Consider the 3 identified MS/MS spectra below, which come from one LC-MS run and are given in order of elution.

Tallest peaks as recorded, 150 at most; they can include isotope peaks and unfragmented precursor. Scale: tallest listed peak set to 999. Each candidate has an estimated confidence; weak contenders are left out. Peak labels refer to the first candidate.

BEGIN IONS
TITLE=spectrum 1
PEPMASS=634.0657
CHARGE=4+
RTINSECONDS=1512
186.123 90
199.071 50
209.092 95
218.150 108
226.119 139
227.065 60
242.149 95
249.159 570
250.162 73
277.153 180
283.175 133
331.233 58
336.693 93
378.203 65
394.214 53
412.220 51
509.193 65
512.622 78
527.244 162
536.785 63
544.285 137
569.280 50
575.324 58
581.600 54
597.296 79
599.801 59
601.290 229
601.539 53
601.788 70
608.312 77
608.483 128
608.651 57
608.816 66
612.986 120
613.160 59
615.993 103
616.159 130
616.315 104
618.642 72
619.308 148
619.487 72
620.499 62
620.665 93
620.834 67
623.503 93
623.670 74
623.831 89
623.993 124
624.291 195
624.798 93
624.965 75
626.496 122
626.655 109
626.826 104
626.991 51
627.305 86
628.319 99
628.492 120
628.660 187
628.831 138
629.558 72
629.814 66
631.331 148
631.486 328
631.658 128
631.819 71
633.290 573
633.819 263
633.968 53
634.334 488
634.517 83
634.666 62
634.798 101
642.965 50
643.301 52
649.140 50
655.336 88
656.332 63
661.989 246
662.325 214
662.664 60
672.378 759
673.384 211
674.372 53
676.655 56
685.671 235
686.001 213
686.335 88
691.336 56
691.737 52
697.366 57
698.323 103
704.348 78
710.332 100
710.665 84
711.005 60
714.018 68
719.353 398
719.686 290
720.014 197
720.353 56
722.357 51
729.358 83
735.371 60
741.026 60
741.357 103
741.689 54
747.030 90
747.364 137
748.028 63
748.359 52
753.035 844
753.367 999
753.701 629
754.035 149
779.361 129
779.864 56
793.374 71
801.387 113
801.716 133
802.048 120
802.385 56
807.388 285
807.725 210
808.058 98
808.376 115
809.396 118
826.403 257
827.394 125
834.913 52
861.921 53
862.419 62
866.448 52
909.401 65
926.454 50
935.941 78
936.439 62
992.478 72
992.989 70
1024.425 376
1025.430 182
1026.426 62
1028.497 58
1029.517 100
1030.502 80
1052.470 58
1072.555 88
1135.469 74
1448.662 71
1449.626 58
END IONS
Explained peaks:
ion	m/z
y5	575.324
y6	672.378
y6(2+)	336.693
y8	866.448
y12(2+)	599.801
y16(2+)	834.913
y18(2+)	935.941
y18(3+)	624.291
y19(2+)	992.478
y19(3+)	661.989
y20(3+)	685.671
y21(3+)	719.353
y22(3+)	753.035
y23(3+)	807.388
b2	277.153
b3	378.203
y16-NH3(2+)	826.403
a2	249.159
precursor-H2O(4+)	629.558
precursor-NH3(4+)	629.814
a2+i	250.162
y19(3+)+i	662.325
y19(3+)+2i	662.664
y6+i	673.384
y20(3+)+i	686.001
y20(3+)+2i	686.335
y21(3+)+i	719.686
y21(3+)+2i	720.014
y21(3+)+3i	720.353
y22(3+)+i	753.367
y22(3+)+2i	753.701
y22(3+)+3i	754.035
y23(3+)+i	807.725
y23(3+)+2i	808.058
y18(2+)+i	936.439
y19(2+)+i	992.989
Sequence: IYTTALSDRDQAGSSTGHPASRNK
Estimated confidence: strong
Calculated monoisotopic mass: 2532.2317 Da; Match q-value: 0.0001

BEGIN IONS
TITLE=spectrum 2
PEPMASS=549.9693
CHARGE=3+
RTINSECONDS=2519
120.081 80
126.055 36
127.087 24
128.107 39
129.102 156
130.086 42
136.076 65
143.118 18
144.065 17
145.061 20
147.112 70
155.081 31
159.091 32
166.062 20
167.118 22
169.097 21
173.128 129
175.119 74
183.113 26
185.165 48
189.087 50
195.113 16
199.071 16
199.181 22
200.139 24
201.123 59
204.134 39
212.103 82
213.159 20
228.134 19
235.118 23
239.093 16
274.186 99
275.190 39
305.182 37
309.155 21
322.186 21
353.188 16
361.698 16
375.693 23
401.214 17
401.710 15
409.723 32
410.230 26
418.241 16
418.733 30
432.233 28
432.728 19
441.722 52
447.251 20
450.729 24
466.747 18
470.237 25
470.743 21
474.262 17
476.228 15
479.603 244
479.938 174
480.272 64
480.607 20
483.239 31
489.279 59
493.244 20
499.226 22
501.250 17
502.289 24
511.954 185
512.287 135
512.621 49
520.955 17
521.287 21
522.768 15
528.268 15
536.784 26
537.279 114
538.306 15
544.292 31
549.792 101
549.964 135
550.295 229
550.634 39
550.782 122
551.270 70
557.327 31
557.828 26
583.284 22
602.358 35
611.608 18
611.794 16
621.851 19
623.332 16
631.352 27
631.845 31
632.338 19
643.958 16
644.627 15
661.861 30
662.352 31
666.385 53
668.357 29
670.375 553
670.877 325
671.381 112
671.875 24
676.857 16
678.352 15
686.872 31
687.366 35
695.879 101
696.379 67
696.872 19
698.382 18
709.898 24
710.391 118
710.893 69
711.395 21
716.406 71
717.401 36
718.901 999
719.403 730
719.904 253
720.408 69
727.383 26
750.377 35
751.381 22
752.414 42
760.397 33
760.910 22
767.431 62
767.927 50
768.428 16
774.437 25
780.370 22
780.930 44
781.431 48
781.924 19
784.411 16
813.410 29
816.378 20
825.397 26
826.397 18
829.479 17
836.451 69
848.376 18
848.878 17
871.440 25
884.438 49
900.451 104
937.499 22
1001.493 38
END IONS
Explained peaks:
ion	m/z
y1	175.119
y4	489.279
y5	602.358
y6	716.406
y7	829.479
y9(2+)	557.327
y10(2+)	621.851
y11(2+)	670.375
y12(2+)	718.901
y12(3+)	479.603
y13(2+)	767.431
y13(3+)	511.954
b3	212.103
b4	309.155
b9(2+)	466.747
y6-H2O	698.382
y11-NH3(2+)	661.861
y12-H2O(2+)	709.898
y12-NH3(2+)	710.391
precursor-NH3(3+)	544.292
y12(3+)+i	479.938
y12(3+)+2i	480.272
y12(3+)+3i	480.607
y13(3+)+i	512.287
y13(3+)+2i	512.621
y9(2+)+i	557.828
y11(2+)+i	670.877
y11(2+)+2i	671.381
y12-NH3(2+)+i	710.893
y12-NH3(2+)+2i	711.395
y12(2+)+i	719.403
y12(2+)+2i	719.904
y12(2+)+3i	720.408
y13(2+)+i	767.927
y13(2+)+2i	768.428
Sequence: GGPPPERQINLSNIR
Estimated confidence: very strong
Calculated monoisotopic mass: 1646.8853 Da; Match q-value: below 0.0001
Probable co-eluting peptide: VTSM(ox)TFLTGK [z=2] - y1 147.112, b2 201.123, y2 204.134, y3 305.182, y6 666.385, y8 900.451, y9 1001.493

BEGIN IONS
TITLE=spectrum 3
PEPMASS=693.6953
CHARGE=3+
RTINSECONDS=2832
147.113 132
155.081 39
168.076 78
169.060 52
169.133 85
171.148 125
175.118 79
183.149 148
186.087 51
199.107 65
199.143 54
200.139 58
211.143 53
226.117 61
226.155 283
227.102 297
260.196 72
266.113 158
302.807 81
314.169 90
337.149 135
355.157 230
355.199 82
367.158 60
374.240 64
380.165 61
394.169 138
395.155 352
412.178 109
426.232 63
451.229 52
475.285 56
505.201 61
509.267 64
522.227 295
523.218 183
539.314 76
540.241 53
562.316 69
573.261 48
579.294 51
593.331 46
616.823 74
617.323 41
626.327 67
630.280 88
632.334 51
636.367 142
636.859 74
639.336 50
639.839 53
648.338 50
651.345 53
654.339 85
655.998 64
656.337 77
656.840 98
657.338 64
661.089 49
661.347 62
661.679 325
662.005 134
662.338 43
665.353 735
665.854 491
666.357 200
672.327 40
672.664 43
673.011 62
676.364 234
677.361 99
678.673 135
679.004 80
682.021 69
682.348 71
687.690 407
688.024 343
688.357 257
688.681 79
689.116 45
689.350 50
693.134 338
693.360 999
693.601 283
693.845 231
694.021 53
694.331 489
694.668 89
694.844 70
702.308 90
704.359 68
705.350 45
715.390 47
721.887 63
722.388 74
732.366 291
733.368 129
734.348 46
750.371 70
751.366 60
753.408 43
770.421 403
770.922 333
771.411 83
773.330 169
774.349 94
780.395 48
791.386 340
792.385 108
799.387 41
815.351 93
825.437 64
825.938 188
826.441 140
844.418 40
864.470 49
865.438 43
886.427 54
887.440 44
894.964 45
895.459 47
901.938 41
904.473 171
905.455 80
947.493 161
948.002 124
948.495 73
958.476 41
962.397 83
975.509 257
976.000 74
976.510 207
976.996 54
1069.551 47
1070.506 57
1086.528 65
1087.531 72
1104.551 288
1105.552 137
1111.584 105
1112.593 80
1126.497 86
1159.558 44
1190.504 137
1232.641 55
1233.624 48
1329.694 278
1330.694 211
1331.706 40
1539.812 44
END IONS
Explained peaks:
ion	m/z
y1	147.113
y2	260.196
y3	374.240
y4	475.285
y5	562.316
y6	676.364
y7	791.386
y8	904.473
y11	1232.641
y11(2+)	616.823
y12	1329.694
y12(2+)	665.353
y13(2+)	721.887
y14	1539.812
y14(2+)	770.421
y17(2+)	947.493
b2	186.087
b4	412.178
b5	540.241
b7	750.371
b9	975.509
b10	1104.551
y7-NH3	774.349
y10-H2O	1086.528
y12-NH3(2+)	656.840
y15-H2O(2+)	825.437
y15-NH3(2+)	825.938
b2-H2O	168.076
b2-NH3	169.060
b3-NH3	266.113
b4-H2O	394.169
b4-NH3	395.155
b5-H2O	522.227
b5-NH3	523.218
b7-H2O	732.366
b9-NH3	958.476
b10-NH3	1087.531
b11-H2O(2+)	579.294
b16-H2O(2+)	844.418
b17-NH3(2+)	901.938
precursor-H2O(3+)	687.690
int. GP	155.081
int. PL-CO	183.149
int. PE-CO	199.107
int. PL	211.143
int. QP	226.117
int. PK	226.155
int. PE	227.102
int. EAL	314.169
int. PEQ-H2O	337.149
int. PEQ	355.157
int. PKE	355.199
int. PKEA	426.232
int. PKEAL	539.314
int. PLPKEA	636.367
int. PKEALD	654.339
y11(2+)+i	617.323
y12-NH3(2+)+i	657.338
y12(2+)+i	665.854
y12(2+)+2i	666.357
precursor-H2O(3+)+i	688.024
precursor-H2O(3+)+2i	688.357
y13(2+)+i	722.388
b7-H2O+i	733.368
y14(2+)+i	770.922
y7+i	792.385
y15-NH3(2+)+i	826.441
y17(2+)+i	948.002
y17(2+)+2i	948.495
b9+i	976.510
b10+i	1105.552
y12+i	1330.694
y12+2i	1331.706
Sequence: QGPEQPLPKEALDNSTNLK
Estimated confidence: very strong
Calculated monoisotopic mass: 2078.0644 Da; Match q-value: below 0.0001

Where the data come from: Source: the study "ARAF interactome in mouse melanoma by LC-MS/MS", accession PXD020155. The sample under study is from Mus musculus. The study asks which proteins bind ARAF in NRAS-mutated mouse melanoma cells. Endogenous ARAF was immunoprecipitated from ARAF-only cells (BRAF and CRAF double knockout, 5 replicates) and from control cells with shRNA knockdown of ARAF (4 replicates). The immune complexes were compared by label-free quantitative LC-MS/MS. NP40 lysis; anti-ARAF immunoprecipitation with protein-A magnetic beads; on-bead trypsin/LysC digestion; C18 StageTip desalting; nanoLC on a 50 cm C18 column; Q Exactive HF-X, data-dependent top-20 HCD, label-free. The sample: strain: NRAS-mutated mouse melanoma cells; material: cultured melanoma cells; medium: HAM F-12 with 10% fetal bovine serum; extract: anti-ARAF immunoprecipitation, on-bead tryptic digest. Peptides were generated by digestion with trypsin. MS/MS on Q Exactive HF-X, fragmentation by HCD.